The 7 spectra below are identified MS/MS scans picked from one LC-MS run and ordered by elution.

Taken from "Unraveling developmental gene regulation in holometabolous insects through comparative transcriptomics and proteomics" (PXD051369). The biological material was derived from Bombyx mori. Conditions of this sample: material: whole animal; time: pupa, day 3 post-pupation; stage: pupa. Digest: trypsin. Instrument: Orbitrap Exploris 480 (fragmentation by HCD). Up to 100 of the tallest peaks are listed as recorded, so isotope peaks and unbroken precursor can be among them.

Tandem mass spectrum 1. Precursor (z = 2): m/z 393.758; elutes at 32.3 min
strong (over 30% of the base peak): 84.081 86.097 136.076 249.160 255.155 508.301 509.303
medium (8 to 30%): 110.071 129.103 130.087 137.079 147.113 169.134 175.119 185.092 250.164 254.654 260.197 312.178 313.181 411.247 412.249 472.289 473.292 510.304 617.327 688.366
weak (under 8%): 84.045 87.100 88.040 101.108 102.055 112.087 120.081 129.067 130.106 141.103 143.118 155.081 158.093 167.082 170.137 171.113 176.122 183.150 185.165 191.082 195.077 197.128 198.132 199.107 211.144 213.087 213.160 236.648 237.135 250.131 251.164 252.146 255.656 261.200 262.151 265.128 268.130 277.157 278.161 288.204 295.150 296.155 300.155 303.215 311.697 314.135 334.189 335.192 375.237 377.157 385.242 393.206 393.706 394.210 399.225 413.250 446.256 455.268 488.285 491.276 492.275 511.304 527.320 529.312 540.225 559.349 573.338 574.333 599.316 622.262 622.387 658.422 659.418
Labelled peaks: y1 +K 147.113 | y2 +I 260.197 | y5 +IAD 559.349 | b5 527.320 | y1-H2O 129.103 | y1-NH3 130.087 | b2-NH3 211.144 | b5-H2O 2+ 255.155 | b6-H2O 2+ 311.697 | a1 101.108 | precursor-NH3 2+ 385.242 | IAD internal 300.155 | VIAD internal 399.225 | immonium K-NH3 84.081 | immonium L/I 86.097 | immonium D 88.040 | immonium L/I isotope 87.100 | y1-H2O isotope 130.106 | b5-H2O 2+ isotope 255.656 | y2 isotope 261.200
First choice: KVIADIK
Reliability: good
Competing matches: VKLADIK, speculative
Another sequence also explains some of the peaks.
Elemental formula: C36H67N9O10
Share of listed intensity explained: 23%
Source protein: Charged multivesicular body protein 2a (A0A8R2AIF4)
Measured neutral mass: 785.501 Da

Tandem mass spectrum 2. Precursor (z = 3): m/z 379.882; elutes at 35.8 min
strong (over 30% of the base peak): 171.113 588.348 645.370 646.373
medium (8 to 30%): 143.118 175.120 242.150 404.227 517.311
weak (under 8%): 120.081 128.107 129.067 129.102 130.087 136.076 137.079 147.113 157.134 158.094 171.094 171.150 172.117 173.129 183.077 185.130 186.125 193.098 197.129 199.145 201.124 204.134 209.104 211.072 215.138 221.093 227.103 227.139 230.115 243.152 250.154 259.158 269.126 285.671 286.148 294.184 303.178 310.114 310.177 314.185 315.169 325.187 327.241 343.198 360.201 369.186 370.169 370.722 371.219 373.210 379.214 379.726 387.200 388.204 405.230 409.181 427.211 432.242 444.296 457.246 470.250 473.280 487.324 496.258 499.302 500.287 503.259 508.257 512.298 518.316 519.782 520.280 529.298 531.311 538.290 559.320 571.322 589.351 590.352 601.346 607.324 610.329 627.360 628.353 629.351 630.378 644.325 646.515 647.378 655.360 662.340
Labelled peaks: y1 +K 147.113 | y2 +G 204.134 | y4 +VE 432.242 | y5 +V 531.311 | y6 +V 630.378 | y9 2+ +DGH 470.250 | y10 2+ +V 519.782 | b2 +VV 199.145 | b5 +DGH 508.257 | b6 +V 607.324 | b10 2+ 496.258 | y1-H2O 129.102 | y1-NH3 130.087 | y2-H2O 186.125 | y3-H2O 315.169 | y8-NH3 2+ 404.227 | a2 171.150
First choice: VVDGHVVVEGK
Reliability: good
Elemental formula: C50H84N14O16
Share of listed intensity explained: 14%
Source protein: SHSP domain-containing protein (101736652, A0A8R1WFA8)
Measured neutral mass: 1136.624 Da

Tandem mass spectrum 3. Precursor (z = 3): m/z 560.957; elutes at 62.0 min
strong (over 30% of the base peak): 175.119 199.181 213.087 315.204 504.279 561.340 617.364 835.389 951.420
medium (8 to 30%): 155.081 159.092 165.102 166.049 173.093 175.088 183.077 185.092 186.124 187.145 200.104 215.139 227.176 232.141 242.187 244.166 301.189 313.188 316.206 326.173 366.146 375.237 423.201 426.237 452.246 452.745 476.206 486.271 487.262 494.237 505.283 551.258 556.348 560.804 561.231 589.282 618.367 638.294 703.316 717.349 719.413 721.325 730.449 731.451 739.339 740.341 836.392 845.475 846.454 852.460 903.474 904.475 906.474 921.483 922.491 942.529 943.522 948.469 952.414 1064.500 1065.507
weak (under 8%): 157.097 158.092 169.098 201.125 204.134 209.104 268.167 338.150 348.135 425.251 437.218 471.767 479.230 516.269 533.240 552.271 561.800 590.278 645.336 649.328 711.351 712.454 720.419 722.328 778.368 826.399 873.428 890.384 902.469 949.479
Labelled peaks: y1 +R 175.119 | y3 +TV 375.237 | y4 +E 504.279 | y5 +I 617.364 | y6 +L 730.449 | y7 +D 845.475 | y8 +P 942.529 | y8 2+ 471.767 | b2 +VG 157.097 | b4 +EH 423.201 | b5 +A 494.237 | b6 +G 551.258 | b7 +S 638.294 | b8 +T 739.339 | b10 +PD 951.420 | b11 +L 1064.500 | y1-NH3 158.092 | y4-H2O 486.271 | b8-H2O 721.325 | PDL internal 326.173 | y4 isotope 505.283 | y5 isotope 618.367 | b8-H2O isotope 722.328 | y6 isotope 731.451 | b8 isotope 740.341 | b11 isotope 1065.507
First choice: VGEHAGSTPDLIETVR
Reliability: firm
Elemental formula: C71H117N21O26
Share of listed intensity explained: 36%
Source protein: Ubiquitin thioesterase (A0A8R1WIY5)
Measured neutral mass: 1679.849 Da

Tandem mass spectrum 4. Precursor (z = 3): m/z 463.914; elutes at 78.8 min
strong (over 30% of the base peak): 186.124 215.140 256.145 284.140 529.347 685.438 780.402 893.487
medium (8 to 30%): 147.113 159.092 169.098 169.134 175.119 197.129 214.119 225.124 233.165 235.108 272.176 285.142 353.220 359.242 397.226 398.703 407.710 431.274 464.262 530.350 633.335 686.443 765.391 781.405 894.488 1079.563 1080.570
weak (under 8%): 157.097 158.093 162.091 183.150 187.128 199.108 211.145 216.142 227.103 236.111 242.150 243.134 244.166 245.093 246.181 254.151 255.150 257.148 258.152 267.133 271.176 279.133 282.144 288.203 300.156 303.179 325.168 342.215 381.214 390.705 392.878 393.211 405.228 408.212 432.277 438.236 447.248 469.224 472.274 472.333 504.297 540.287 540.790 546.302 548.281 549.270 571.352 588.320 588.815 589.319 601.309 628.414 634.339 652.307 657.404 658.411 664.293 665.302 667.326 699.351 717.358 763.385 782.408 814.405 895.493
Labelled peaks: y1 +K 147.113 | y3 +QR 431.274 | y4 +D 546.302 | y5 +S 633.335 | y6 +F 780.402 | y6 2+ 390.705 | y7 +I 893.487 | y7 2+ 447.248 | y8 +W 1079.563 | y8 2+ 540.287 | y9 2+ +P 588.815 | y9 3+ 392.878 | b2 +NV 214.119 | a2 186.124 | PWI internal 397.226 | immonium W 159.092 | a2 isotope 187.128 | y9 3+ isotope 393.211 | y3 isotope 432.277 | y8 2+ isotope 540.790 | y9 2+ isotope 589.319 | y5 isotope 634.339 | y6 isotope 781.405 | y6 2nd isotope 782.408 | y7 isotope 894.488 | y7 2nd isotope 895.493 | y8 isotope 1080.570
First choice: NVPWIFSDQRK
Reliability: firm
Elemental formula: C64H96N18O17
Share of listed intensity explained: 35%
Measured neutral mass: 1388.720 Da

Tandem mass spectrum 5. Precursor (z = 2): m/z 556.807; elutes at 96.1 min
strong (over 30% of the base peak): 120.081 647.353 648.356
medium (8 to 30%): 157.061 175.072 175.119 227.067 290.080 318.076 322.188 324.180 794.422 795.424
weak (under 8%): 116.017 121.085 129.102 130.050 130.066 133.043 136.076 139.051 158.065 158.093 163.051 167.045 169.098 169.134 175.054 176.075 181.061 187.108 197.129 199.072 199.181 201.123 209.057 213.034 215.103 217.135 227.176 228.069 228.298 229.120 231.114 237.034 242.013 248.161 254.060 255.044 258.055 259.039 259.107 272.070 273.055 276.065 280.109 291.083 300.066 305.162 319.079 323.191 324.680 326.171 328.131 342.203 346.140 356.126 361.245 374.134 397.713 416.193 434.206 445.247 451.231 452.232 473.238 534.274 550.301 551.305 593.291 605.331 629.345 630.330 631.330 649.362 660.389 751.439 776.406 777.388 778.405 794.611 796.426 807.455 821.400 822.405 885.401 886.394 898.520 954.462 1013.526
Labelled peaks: y2 +TK 248.161 | y3 +L 361.245 | y6 +YNI 751.439 | y7 +F 898.520 | y8 +D 1013.526 | b2 +VD 215.103 | y1-H2O 129.102 | a2 187.108 | immonium F 120.081 | immonium Y 136.076 | immonium F isotope 121.085
First choice: VDFYNILTK
Reliability: good
Elemental formula: C53H81N11O15
Share of listed intensity explained: 11%
Measured neutral mass: 1111.599 Da

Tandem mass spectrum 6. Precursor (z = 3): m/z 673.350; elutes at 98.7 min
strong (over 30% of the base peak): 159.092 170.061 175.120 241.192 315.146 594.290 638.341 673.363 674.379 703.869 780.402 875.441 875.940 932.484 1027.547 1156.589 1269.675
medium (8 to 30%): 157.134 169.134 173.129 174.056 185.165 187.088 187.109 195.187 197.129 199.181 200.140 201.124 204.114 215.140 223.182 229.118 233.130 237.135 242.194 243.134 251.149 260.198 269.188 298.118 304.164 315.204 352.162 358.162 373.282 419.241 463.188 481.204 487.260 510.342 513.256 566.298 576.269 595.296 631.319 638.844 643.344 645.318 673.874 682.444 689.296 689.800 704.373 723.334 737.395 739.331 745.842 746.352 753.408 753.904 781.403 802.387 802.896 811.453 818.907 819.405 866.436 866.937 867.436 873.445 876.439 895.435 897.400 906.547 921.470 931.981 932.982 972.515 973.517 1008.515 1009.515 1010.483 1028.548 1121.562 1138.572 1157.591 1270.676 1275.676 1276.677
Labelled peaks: y1 +R 175.120 | y2 +E 304.164 | y5 +PLE 643.344 | y6 +H 780.402 | y7 +D 895.435 | y8 +L 1008.515 | y11 +PGI 1275.676 | y11 2+ 638.341 | b2 +WQ 315.146 | b2-NH3 298.118 | immonium W 159.092 | y11 2+ isotope 638.844 | y6 isotope 781.403 | y8 isotope 1009.515 | y11 isotope 1276.677
First choice: WQVIDTPGILDHPLEER
Reliability: firm
Elemental formula: C91H140N24O28
Share of listed intensity explained: 19%
Source protein: Nucleolar GTP-binding protein 1 (A0A8R2M128)
Measured neutral mass: 2017.028 Da

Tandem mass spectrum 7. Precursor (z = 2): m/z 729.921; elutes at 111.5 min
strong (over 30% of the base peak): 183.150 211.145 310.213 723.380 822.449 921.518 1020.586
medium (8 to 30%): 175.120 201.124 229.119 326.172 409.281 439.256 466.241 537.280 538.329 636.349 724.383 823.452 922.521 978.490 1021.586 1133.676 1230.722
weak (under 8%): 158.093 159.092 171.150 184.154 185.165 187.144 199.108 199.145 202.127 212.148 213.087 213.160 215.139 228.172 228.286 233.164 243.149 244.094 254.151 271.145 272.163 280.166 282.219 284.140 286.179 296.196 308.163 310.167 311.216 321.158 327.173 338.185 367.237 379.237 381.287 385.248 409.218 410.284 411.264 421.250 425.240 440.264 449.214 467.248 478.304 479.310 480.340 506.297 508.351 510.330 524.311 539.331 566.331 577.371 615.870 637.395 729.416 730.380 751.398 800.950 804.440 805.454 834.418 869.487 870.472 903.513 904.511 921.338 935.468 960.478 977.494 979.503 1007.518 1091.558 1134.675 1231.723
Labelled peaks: y1 +R 175.120 | y2 +Y 338.185 | y3 +A 409.218 | y4 +G 466.241 | y5 +A 537.280 | y6 +V 636.349 | y7 +S 723.380 | y8 +V 822.449 | y9 +V 921.518 | y10 +V 1020.586 | y11 +L 1133.676 | y12 +P 1230.722 | y12 2+ 615.870 | b2 +DL 229.119 | b3 +P 326.172 | b4 +L 439.256 | b5 +V 538.329 | b6 +V 637.395 | y1-NH3 158.093 | y2-NH3 321.158 | y4-NH3 449.214 | y8-H2O 804.440 | y9-H2O 903.513 | b3-H2O 308.163 | b4-H2O 421.250 | a2 201.124 | a4 411.264 | a5 510.330 | VV-CO internal 171.150 | LP-CO internal 183.150 | LV-CO internal 185.165 | VV internal 199.145 | LP internal 211.145 | LV internal 213.160 | VVS internal 286.179 | PLV internal 310.213 | VVVS internal 385.248 | PLVV internal 409.281 | PLVVV internal 508.351 | LP-CO internal isotope 184.154 | a2 isotope 202.127 | LP internal isotope 212.148 | PLV internal isotope 311.216 | b3 isotope 327.173 | PLVV internal isotope 410.284 | y4 isotope 467.248 | b5 isotope 539.331 | y7 isotope 724.383 | y8 isotope 823.452 | y9-H2O isotope 904.511 | y9 isotope 922.521 | y10 isotope 1021.586 | y11 isotope 1134.675 | y12 isotope 1231.723
First choice: DLPLVVVSVAGAYR
Reliability: firm
Elemental formula: C67H111N17O19
Share of listed intensity explained: 86%
Source protein: GB1/RHD3-type G domain-containing protein (101737960, A0A8R2ANI8)
Measured neutral mass: 1457.827 Da